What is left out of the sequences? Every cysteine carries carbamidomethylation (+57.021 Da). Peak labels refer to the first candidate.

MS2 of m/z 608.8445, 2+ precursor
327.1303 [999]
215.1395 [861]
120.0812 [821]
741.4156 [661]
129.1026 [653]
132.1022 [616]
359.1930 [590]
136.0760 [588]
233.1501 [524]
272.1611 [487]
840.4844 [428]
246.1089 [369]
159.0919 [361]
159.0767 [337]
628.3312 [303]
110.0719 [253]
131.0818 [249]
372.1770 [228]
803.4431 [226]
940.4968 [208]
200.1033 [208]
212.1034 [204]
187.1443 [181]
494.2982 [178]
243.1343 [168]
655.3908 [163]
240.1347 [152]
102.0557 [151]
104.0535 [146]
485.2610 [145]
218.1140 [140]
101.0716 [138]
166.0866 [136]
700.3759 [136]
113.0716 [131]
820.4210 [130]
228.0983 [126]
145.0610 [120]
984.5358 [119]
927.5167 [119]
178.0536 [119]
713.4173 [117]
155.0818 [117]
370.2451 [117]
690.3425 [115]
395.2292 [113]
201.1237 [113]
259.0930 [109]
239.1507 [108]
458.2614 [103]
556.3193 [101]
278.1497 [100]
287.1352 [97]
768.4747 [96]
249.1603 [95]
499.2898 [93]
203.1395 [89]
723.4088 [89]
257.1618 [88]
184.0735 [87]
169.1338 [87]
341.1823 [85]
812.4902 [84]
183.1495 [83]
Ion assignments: 132.1022 -> y(1) | 233.1501 -> y(2) | 257.1618 -> b(2) | 370.2451 -> b(3) | 499.2898 -> b(4) | 628.3312 -> b(5) | 741.4156 -> b(6) | 840.4844 -> b(7) | 927.5167 -> b(8) | 984.5358 -> b(9) | 215.1395 -> y(2)-H2O | 272.1611 -> y(3)-H2O | 359.1930 -> y(4)-H2O | 458.2614 -> y(5)-H2O | 239.1507 -> b(2)-H2O | 240.1347 -> b(2)-NH3 | 723.4088 -> b(6)-H2O | 713.4173 -> a(6) | 812.4902 -> a(7) | 228.0983 -> int. SGT-H2O | 246.1089 -> int. SGT | 372.1770 -> int. LEE | 485.2610 -> int. LEEL | 101.0716 -> immonium Q | 102.0557 -> immonium E
Matches:
1) KQLEELVSGTL [99%]
Mods: none; Calculated mass: 1215.6711 Da; Share of listed intensity explained: 45%; Bonds covered: 9 of 10; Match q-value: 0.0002; Observed mass: 1215.674 Da; Residues whose order the peaks leave open: K1-Q2

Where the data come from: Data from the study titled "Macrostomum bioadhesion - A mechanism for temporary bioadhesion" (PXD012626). The sample was taken from Macrostomum lignano. Conditions of this sample: strain: DV1; material: tail tissue; extract: deglycosylated. The protein sample was treated with Lys-N for digestion. The instrument was Q Exactive, and the fragmentation method was HCD.